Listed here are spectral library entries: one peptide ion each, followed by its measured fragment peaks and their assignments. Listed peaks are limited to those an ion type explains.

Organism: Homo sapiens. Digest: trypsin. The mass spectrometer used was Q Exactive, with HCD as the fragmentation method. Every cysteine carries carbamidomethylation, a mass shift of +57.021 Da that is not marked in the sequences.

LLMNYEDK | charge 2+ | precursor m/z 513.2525
102.0551 21 imm E
104.0528 19 imm M
129.1020 86 y1-H2O
130.0862 40 y1-NH3
136.0753 71 imm Y
147.1124 47 y1
199.1799 100 a2
227.1748 30 b2
262.1382 27 y2
554.2401 17 y4
668.2800 13 y5
799.3257 35 y6
Conf.: 0.99

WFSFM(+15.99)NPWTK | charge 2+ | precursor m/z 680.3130
120.0808 29 imm F
129.1025 12 y1-H2O
130.0861 9 y1-NH3
147.1122 15 y1
159.0912 100 imm W
207.1121 9 internal FS-CO
230.1488 6 y2-H2O
235.1064 3 internal FS
248.1603 20 y2
256.1437 6 internal PW-CO
262.0845 8 internal M(+15.99)N
284.1386 13 internal PW
306.1590 50 a2
334.1532 9 b2
385.1879 7 internal PWT
421.1864 4 b3
434.2379 7 y3
513.2797 5 y4-H2O
531.2908 50 y4
645.3287 11 y5
728.3706 9 y6-CH4SO
792.3649 10 y6
875.4330 8 y7-CH4SO
939.4299 10 y7
962.4701 36 y8-CH4SO
1026.4640 29 y8
1109.5308 8 y9-CH4SO
1173.5239 10 y9
Conf.: 0.99

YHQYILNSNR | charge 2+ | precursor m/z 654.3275
101.0712 30 imm Q
110.0716 100 imm H
112.0869 5 imm R-NH3
136.0758 40 imm Y
175.1188 28 y1
266.1239 11 internal HQ
273.1343 15 a2
301.1290 63 b2
429.1886 13 b3
473.2060 5 y4-NH3
603.3186 16 y5
716.4036 12 y6
879.4657 34 y7
990.4954 13 y8-NH3
1007.5285 41 y8
Conf.: 0.99

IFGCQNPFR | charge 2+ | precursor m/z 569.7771
101.0711 14 imm Q
120.0807 100 imm F
133.0427 6 imm C(cam)
158.0914 6 y1-NH3
175.1185 26 y1
233.1640 33 a2
261.1591 6 b2
402.2140 7 y3-NH3
419.2387 17 y3
533.2826 10 y4
661.3426 11 y5
821.3668 6 y6
861.3632 6 y7-NH3
878.3890 57 y7
1025.4570 19 y8
Conf.: 0.99